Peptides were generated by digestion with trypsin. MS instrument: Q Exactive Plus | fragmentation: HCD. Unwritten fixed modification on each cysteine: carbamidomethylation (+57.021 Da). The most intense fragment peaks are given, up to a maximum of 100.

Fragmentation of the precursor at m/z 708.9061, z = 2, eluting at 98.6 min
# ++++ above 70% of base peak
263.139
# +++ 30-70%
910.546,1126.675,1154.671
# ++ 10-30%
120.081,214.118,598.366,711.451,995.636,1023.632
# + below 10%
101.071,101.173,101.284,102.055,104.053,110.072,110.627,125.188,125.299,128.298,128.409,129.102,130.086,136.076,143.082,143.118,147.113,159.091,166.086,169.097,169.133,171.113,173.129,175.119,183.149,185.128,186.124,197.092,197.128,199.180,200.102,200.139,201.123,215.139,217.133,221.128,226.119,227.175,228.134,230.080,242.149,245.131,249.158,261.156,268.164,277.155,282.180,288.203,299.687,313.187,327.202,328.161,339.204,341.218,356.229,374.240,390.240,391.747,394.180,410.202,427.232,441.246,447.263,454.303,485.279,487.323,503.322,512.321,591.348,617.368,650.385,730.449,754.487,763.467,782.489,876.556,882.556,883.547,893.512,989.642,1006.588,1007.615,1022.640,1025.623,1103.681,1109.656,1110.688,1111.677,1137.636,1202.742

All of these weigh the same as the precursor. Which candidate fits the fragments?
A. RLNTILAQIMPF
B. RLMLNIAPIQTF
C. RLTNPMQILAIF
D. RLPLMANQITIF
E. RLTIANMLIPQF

RLNTILAQIMPF, candidate A. A count of matched b and y ions gives 13 for A, 1 for B, 2 for C, 1 for D and 2 for E.

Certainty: 0.99
Annotation:
immonium Q: 101.071
immonium M: 104.053
immonium F: 120.081
y1: 166.086
internal-LA: 185.128
internal-TI-H2O: 197.128
internal-IL-CO: 199.180
internal-AQ: 200.102
internal-LN-CO: 200.139
internal-TI: 215.139
internal-IL: 227.175
internal-LN: 228.134
internal-QI: 242.149
y2-H2O: 245.131
y2: 263.139
internal-LAQ: 313.187
b6^2: 356.229
b7^2: 391.747
y3: 394.180
b8-NH3^2: 447.263
b4: 485.279
b9^2: 512.321
b5: 598.366
b6: 711.451
b7: 782.489
a8: 882.556
b8-NH3: 893.512
b8: 910.546
a9: 995.636
b9: 1023.632
a10: 1126.675
b10-NH3: 1137.636
b10: 1154.671